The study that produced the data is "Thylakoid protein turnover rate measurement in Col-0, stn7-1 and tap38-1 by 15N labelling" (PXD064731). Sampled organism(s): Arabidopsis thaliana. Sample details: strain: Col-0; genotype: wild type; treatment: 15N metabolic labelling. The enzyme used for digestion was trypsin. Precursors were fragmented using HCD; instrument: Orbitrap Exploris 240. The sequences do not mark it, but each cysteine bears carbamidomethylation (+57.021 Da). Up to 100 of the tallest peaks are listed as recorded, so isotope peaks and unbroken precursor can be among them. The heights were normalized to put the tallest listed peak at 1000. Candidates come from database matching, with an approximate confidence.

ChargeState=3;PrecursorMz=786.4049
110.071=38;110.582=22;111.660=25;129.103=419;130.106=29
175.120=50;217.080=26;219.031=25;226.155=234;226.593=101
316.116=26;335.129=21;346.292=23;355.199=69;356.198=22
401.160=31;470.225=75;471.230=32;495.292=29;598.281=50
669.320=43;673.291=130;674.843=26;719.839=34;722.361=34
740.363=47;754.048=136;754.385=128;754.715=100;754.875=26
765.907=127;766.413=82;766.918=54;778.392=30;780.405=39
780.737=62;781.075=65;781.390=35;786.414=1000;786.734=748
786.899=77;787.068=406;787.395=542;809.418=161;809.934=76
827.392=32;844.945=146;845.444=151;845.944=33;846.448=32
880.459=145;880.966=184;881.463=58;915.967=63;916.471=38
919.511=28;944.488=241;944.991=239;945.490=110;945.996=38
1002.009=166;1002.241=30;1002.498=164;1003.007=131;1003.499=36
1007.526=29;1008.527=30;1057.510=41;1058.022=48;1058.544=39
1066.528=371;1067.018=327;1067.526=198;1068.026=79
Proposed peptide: PKEDGAAASPSPSSRPASVVQYR [90%]
Chemical formula: C100H161N31O35
Monoisotopic mass: 2356.1771 Da
Mass error: +6.7 ppm
Matched intensity: 43%
Protein match: Protein ACTIVITY OF BC1 COMPLEX KINASE 3, chloroplastic (ABC1K3, Q9MA15)
Position in protein: 50-72
Organism: Arabidopsis thaliana
Precursor neutral mass: 2356.193 Da
Order not fixed by the main ion series: P10-R15, P16-Y22
Peak labels:
y1	175.120
b2	226.155
b3	355.199
b4	470.225
b4 isotope	471.230
b6	598.281
b7	669.320
b15(2+)	719.839
b8-H2O	722.361
b8	740.363
y22(3+)	754.048
y22(3+) isotope	754.385
y22(3+) 2nd isotope	754.715
y14(2+)	765.907
y14(2+) isotope	766.413
y14(2+) 2nd isotope	766.918
prec-H2O(3+)	780.405
prec-NH3(3+)	780.737
prec-NH3(3+) isotope	781.075
y15(2+)	809.418
b9	827.392
y16(2+)	844.945
y16(2+) isotope	845.444
y16(2+) 2nd isotope	845.944
y16(2+) 3rd isotope	846.448
y17(2+)	880.459
y17(2+) isotope	880.966
y17(2+) 2nd isotope	881.463
y18(2+)	915.967
y18(2+) isotope	916.471
y8	919.511
y19(2+)	944.488
y19(2+) isotope	944.991
y19(2+) 2nd isotope	945.490
y19(2+) 3rd isotope	945.996
y20(2+)	1002.009
y21-H2O(2+)	1057.510
y21(2+)	1066.528